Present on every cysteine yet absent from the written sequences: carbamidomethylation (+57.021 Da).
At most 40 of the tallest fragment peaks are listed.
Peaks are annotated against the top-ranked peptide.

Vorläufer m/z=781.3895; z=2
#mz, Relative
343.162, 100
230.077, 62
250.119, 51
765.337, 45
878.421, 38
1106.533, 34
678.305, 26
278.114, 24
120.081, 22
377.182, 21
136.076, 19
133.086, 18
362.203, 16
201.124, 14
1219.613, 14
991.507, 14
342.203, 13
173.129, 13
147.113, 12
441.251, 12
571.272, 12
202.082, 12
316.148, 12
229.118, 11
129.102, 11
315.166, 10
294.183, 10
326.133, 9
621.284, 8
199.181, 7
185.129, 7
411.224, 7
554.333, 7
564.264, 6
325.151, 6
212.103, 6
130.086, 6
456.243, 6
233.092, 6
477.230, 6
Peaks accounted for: 147.113 (y1), 362.203 (y3), 477.230 (y4), 564.264 (y5), 621.284 (y6), 678.305 (y7), 765.337 (y8), 878.421 (y9), 991.507 (y10), 1106.533 (y11), 1219.613 (y12), 230.077 (b2), 343.162 (b3), 456.243 (b4), 571.272 (b5), 129.102 (y1-H2O), 130.086 (y1-NH3), 325.151 (b3-H2O), 326.133 (b3-NH3), 202.082 (a2), 315.166 (a3), 173.129 (internal LS-CO), 201.124 (internal LS), 229.118 (internal DL), 342.203 (internal DLI)
ID: NDLIDILSGGSDNTK
How sure: 0.99
Molecular formula: C64H108N18O27; Theoretical neutral mass: 1560.7631 Da; Error: +0.8 ppm; Cleavages seen: 12 of 14; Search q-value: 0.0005; Precursor neutral mass: 1560.764 Da

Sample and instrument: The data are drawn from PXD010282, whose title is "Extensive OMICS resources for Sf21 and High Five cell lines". Species in the dataset: Spodoptera frugiperda and Trichoplusia ni. Conditions of this sample: strain: Sf21; material: cells; extract: tryptic peptides, high pH reversed-phase prefractionated; method: MaxQuant Andromeda peak list, HCD FTMS. Digestion protease: trypsin. Fragment peaks have been charge-reduced to 1+ wherever their charge could be determined.